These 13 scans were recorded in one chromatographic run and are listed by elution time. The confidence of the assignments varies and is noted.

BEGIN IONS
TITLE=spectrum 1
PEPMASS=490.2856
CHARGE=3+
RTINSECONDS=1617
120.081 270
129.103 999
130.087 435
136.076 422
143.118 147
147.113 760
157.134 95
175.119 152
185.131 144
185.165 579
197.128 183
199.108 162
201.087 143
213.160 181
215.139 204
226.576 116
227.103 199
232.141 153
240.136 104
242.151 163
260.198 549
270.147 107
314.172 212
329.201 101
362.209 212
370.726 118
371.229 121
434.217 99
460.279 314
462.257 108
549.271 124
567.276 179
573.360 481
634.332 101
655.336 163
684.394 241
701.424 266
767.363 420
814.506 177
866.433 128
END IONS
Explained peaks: 147.113 y1 +K | 260.198 y2 +I | 460.279 y4 +AE | 573.360 y5 +L | 701.424 y6 +Q | 814.506 y7 +L | 227.103 b2 +PE | 655.336 b6 | 129.103 y1-H2O | 130.087 y1-NH3 | 371.229 y3-H2O | 684.394 y6-NH3 | 199.108 a2 | 314.172 LAE internal
Likeliest peptide: PEKTAQLQLAEIK
Confidence: 99%
Explained intensity: 52% | Backbone bonds with an ion: 7 of 12 | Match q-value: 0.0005 | Residues whose order the peaks leave open: P1-E2, K3-Q6, A10-E11

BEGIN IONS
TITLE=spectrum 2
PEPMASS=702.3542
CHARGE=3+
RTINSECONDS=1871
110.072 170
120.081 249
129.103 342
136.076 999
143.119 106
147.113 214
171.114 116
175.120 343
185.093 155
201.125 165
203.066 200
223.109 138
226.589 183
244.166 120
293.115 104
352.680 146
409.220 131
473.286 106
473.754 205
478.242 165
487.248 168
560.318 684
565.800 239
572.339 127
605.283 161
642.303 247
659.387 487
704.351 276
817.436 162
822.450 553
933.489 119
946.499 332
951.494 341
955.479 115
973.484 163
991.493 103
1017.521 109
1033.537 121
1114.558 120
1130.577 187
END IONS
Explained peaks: 175.120 y1 +R | 473.286 y4 +QGL | 560.318 y5 +S | 659.387 y6 +V | 822.450 y7 +Y | 951.494 y8 +E | 1114.558 y9 +Y | 605.283 b6 | 704.351 b7 +V | 352.680 b7(2+) | 817.436 b8 +L | 409.220 b8(2+) | 991.493 b10 +SS | 642.303 b12(2+) +YE | 933.489 y8-H2O | 973.484 b10-H2O | 487.248 b10-H2O(2+) | 143.119 AV-CO internal | 171.114 AV internal | 201.125 LS internal | 293.115 YE internal | 110.072 imm H | 136.076 imm Y
Likeliest peptide: TGTHHAVLSSYEYVSQGLR
Confidence: 99%
Explained intensity: 65% | Backbone bonds with an ion: 10 of 18 | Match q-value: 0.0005 | Residues whose order the peaks leave open: T1-A6, Q16-L18

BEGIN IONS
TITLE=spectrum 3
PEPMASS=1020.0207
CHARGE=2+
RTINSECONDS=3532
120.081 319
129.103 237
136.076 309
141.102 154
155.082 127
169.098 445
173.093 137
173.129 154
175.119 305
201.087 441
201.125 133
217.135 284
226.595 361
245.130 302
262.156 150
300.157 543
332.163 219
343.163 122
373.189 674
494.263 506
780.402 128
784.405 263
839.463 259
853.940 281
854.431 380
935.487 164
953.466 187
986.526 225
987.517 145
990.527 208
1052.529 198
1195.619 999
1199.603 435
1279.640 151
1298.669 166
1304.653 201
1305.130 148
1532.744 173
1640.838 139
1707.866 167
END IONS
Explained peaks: 494.263 y4 | 953.466 y9 | 1052.529 y10 +V | 1199.603 y11 +F | 1298.669 y12 +V | 1640.838 y15 +NN[+0.9840]L | 201.087 b2 +AE | 300.157 b3 +V | 987.517 b9 | 129.103 y1-H2O | 173.093 a2 | 332.163 APY internal | 343.163 NN[+0.9840]L internal | 120.081 imm F | 136.076 imm Y
Likeliest peptide: AEVVNN[+0.9840]LVFVTSEAAPYSK
Confidence: 45%
Close rivals: AEVVN[+0.9840]NLVFVTSEAAPYSK, probability 45%; anything else, probability 10%

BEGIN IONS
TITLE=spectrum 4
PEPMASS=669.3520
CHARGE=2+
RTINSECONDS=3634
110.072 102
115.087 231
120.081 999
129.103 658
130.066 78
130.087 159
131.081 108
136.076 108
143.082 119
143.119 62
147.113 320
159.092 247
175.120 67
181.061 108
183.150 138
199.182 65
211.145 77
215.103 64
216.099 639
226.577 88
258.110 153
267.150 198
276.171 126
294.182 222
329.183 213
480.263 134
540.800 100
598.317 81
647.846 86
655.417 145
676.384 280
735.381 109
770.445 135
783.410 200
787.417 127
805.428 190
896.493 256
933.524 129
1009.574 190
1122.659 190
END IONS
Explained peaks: 147.113 y1 +K | 294.182 y2 +F | 480.263 y3 +W | 676.384 y5 +PV | 805.428 y6 +E | 933.524 y7 +K | 540.800 y8(2+) +F | 598.317 y9(2+) +D | 143.082 b1 +[+43.0058]-V | 258.110 b2 +D | 129.103 y1-H2O | 130.087 y1-NH3 | 276.171 y2-H2O | 787.417 y6-H2O | 115.087 a1 | 120.081 imm F | 159.092 imm W
Likeliest peptide: [+43.0058]-VDFKEPVWFK
Confidence: 90%
Explained intensity: 56% | Backbone bonds with an ion: 8 of 9 | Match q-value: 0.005 | Residues whose order the peaks leave open: P6-V7

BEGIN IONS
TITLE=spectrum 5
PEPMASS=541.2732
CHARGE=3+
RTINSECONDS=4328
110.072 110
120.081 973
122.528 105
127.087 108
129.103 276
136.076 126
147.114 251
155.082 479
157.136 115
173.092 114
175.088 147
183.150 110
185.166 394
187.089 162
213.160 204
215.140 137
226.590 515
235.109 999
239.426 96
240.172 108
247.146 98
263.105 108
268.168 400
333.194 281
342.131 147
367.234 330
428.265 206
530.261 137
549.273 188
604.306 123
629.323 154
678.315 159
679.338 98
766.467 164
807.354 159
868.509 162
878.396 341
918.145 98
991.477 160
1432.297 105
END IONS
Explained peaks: 147.114 y1 +K | 333.194 y2 +W | 549.273 y4 +SE | 678.315 y5 +E | 807.354 y6 +E | 878.396 y7 +A | 991.477 y8 +I | 263.105 b2 +DF | 530.261 b5 +PGI | 629.323 b6 +V | 129.103 y1-H2O | 235.109 a2 | 127.087 PG-CO internal | 155.082 PG internal | 185.166 IV-CO internal | 213.160 IV internal | 268.168 PGI internal | 367.234 PGIV internal | 120.081 imm F
Likeliest peptide: DFPGIVIAEESEWK picked at isotope +2
Confidence: 99%
Explained intensity: 67% | Backbone bonds with an ion: 9 of 13 | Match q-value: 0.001 | Residues whose order the peaks leave open: D1-F2, P3-I5, S11-E12

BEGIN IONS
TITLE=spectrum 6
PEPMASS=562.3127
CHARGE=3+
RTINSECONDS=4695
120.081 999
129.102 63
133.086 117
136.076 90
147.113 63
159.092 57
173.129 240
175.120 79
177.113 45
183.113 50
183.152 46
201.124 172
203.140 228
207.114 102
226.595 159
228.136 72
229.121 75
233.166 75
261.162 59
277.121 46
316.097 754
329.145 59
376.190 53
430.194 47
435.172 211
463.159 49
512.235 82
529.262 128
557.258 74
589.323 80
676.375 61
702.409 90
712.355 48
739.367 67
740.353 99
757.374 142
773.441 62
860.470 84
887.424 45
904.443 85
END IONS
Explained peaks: 147.113 y1 +K | 589.323 y5 | 702.409 y6 +L | 773.441 y7 +A | 860.470 y8 +S | 228.136 b2 +LN | 712.355 b7 | 129.102 y1-H2O
Likeliest peptide: LNQVQ[+0.9840]AGLSALEEALK
Confidence: 35%
Close rivals: LN[+0.9840]QVQAGLSALEEALK, probability 25%; LNQ[+0.9840]VQAGLSALEEALK, probability 20%; anything else, probability 20%

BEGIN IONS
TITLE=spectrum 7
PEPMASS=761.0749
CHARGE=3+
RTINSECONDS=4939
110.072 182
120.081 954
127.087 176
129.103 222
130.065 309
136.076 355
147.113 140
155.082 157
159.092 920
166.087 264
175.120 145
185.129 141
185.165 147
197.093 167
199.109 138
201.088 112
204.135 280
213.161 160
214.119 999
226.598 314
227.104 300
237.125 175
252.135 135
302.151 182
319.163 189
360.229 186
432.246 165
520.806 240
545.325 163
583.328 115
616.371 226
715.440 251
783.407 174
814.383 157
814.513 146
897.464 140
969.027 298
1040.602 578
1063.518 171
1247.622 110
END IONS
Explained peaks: 147.113 y1 +K | 204.135 y2 +G | 319.163 y3 +D | 432.246 y4 +L | 545.325 y5 +L | 616.371 y6 +A | 715.440 y7 +V | 814.513 y8 +V | 1040.602 y10 +PQ[+0.9840] | 520.806 y10(2+) | 969.027 y19(2+) | 214.119 b2 +VN | 129.103 y1-H2O | 197.093 b2-NH3 | 127.087 PG-CO internal | 155.082 PG internal | 185.129 IA internal | 199.109 PQ[+0.9840]-CO internal | 201.088 AE internal | 227.104 PQ[+0.9840] internal | 252.135 PPG internal | 583.328 PPGAFI internal | 120.081 imm F
Likeliest peptide: VNMPPGAFIAENPQ[+0.9840]VVALLDGK
Confidence: 95%
Explained intensity: 61% | Backbone bonds with an ion: 11 of 21 | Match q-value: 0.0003 | Residues whose order the peaks leave open: V1-N2, P4-N12, P13-Q14

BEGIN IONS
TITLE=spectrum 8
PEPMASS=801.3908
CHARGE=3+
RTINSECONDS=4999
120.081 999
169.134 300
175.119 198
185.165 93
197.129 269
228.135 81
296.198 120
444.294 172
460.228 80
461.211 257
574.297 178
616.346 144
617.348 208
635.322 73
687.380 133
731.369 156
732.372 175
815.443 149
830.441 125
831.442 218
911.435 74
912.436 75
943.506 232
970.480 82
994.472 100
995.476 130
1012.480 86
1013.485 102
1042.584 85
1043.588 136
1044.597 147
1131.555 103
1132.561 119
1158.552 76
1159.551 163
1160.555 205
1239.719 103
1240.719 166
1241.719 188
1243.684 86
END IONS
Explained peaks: 175.119 y1 +R | 461.211 y4 +GNN[+0.9840] | 574.297 y5 +L | 687.380 y6 +L | 815.443 y7 +Q | 943.506 y8 +Q | 1042.584 y9 +V | 970.480 b9
Likeliest peptide: DTLGQEINVTC[+57.0215]EVQQLLGNN[+0.9840]R
Confidence: 75%
Close rivals: DTLGQEINVTC[+57.0215]EVQQLLGN[+0.9840]NR, probability 15%

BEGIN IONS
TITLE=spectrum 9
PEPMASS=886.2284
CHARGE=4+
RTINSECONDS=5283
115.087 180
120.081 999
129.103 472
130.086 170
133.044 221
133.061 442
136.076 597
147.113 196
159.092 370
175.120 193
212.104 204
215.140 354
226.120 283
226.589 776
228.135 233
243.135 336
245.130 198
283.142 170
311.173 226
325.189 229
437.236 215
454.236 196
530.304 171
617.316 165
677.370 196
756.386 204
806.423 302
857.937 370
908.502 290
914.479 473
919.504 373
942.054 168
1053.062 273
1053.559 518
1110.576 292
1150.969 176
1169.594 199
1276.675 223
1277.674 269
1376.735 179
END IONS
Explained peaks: 175.120 y1 +R | 530.304 y6 | 677.370 y7 +F | 806.423 y8 +E | 919.504 y9 +L | 1277.674 y13 | 857.937 b15(2+) | 914.479 b16(2+) +L | 228.135 GIG internal | 437.236 PPIE internal | 120.081 imm F
Likeliest peptide: ASDLDKEERPEILAFLPPIEGTTVLEFGAGIGR picked at isotope +1
Confidence: 90%
Explained intensity: 31% | Backbone bonds with an ion: 8 of 32 | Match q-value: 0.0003 | Residues whose order the peaks leave open: A1-F15, P17-E20, G21-V24, G28-G32

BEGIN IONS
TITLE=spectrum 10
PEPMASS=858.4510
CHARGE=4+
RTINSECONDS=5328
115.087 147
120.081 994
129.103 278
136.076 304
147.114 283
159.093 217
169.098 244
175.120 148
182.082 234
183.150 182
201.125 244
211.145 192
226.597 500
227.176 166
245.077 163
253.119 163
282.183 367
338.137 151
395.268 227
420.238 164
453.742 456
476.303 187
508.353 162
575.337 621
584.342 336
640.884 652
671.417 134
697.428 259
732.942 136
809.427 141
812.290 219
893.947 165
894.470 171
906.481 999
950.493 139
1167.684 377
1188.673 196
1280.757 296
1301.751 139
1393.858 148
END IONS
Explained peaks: 147.114 y1 +K | 809.427 y7 | 906.481 y8 +P | 453.742 y8(2+) | 169.098 b2 +PA | 282.183 b3 +I | 395.268 b4 +L | 508.353 b5 +L | 671.417 b6 +Y | 893.947 b16(2+) | 950.493 b17(2+) +I | 129.103 y1-H2O | 183.150 IP-CO internal | 201.125 LS internal | 211.145 IP internal | 227.176 IL internal | 120.081 imm F | 136.076 imm Y | 159.093 imm W
Likeliest peptide: PAILLYTADAGENWDRIPLSSQLPGDMVFIK
Confidence: 90%
Explained intensity: 52% | Backbone bonds with an ion: 10 of 30 | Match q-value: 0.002 | Residues whose order the peaks leave open: P1-A2, T7-R16, P18-L23, G25-I30

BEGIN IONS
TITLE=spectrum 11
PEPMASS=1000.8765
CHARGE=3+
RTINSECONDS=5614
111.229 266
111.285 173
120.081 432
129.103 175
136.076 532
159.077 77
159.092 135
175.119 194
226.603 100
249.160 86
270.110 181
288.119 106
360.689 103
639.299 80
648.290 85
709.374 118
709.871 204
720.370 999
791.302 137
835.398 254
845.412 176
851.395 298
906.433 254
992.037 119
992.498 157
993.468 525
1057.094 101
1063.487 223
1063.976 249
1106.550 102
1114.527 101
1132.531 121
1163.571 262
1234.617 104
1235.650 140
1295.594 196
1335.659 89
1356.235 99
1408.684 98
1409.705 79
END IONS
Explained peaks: 175.119 y1 +R | 1106.550 y18(2+) | 120.081 imm F | 159.092 imm W
Likeliest peptide: KIVFTTVITDLSTC[+57.0215]HPTWFHKLVTR
Confidence: 40%
Close rivals: anything else, probability 60%

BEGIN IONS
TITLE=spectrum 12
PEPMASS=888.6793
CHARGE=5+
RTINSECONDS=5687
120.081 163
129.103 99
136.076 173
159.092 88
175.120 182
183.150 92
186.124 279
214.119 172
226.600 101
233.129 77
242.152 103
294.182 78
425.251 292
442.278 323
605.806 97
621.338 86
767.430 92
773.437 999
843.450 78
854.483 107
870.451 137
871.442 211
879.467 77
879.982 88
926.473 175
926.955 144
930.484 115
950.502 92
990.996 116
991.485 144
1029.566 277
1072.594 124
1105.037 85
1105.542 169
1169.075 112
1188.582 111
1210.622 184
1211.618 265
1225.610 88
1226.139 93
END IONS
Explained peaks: 175.120 y1 +R | 926.473 y15(2+) | 990.996 y16(2+) +E | 1105.037 y18(2+) +DL | 1169.075 y19(2+) +Q | 1225.610 y20(2+) +I | 767.430 b7 | 930.484 b8 +Y | 1029.566 b9 +V | 294.182 VPP internal | 120.081 imm F | 136.076 imm Y | 1105.542 y18(2+) M+1
Likeliest peptide: KLDPLEAYVPPVILAQLQIQDLEGFLNVEKPEFEAC[+57.0215]RR picked at isotope +1
Confidence: 55%
Close rivals: anything else, probability 45%

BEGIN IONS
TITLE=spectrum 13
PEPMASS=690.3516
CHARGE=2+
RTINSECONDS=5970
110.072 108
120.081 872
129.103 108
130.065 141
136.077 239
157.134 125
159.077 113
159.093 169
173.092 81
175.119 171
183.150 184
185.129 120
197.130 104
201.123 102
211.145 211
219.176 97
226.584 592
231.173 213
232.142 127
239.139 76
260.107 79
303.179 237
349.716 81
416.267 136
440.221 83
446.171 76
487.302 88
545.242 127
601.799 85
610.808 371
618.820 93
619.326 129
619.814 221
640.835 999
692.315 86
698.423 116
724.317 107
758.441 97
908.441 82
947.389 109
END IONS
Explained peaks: 231.173 y2 +LV | 446.171 b4 | 545.242 b5 +V | 692.315 b6 +F | 947.389 b9-H2O | 120.081 imm F
Likeliest peptide: NAMQ[+0.9840]VFEGSLALV
Confidence: 40%
Close rivals: N[+0.9840]AMQVFEGSLALV, probability 30%; anything else, probability 30%

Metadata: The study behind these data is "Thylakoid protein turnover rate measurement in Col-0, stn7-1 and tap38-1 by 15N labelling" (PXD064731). Organism: Arabidopsis thaliana. Conditions of this sample: strain: Col-0; genotype: wild type; treatment: 15N metabolic labelling. Proteins were cut into peptides with trypsin. Mass spectrometer: Orbitrap Exploris 240. Fragmentation method: HCD.